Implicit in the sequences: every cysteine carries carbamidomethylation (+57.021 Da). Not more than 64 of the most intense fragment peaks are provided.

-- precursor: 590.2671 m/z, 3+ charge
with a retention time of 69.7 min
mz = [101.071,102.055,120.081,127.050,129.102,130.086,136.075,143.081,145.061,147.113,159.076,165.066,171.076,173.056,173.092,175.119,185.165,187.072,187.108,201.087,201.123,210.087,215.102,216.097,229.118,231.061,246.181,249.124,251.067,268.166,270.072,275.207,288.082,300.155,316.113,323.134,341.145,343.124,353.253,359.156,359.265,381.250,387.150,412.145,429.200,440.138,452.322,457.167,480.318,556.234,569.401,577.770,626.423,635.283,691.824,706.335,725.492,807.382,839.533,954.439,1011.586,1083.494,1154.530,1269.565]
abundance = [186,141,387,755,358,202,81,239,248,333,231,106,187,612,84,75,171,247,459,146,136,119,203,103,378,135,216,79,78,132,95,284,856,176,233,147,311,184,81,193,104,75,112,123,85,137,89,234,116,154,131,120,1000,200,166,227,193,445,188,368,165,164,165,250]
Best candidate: GDDVIDAEFTDSNDKK (prob. 99%)
Calculated monoisotopic mass: 1767.7799 Da
Intensity explained: 45%
Bond coverage: 10 of 15
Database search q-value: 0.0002
Protein: Uncharacterized protein (D9Q98_000331, A0A9D4TXZ2)
Organism: Chlorella vulgaris
Labelled peaks:
imm E: 102.06
imm F: 120.08
y1-H2O+: 129.10
y1-NH3+: 130.09
a2+: 145.06
y1+: 147.11
b2+: 173.06
y3-NH3++: 187.11
b3-H2O+: 270.07
y2+: 275.21
b3+: 288.08
int(IDA): 300.16
int(DAE): 316.11
a4+: 359.16
b4+: 387.15
int(IDAE): 429.20
y10++: 577.77
y11++: 635.28
y12++: 691.82
y6+: 706.34
y7+: 807.38
y9+: 1083.49
y10+: 1154.53
y11+: 1269.57

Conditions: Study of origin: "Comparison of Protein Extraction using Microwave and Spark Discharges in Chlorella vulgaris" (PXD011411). The specimen is from Chlorella vulgaris. Sample conditions: material: whole cells; treatment: spark discharge; extract: pellet; time: directly processed. Enzyme used for proteolysis: trypsin. Spectra from Q Exactive, fragmentation method HCD.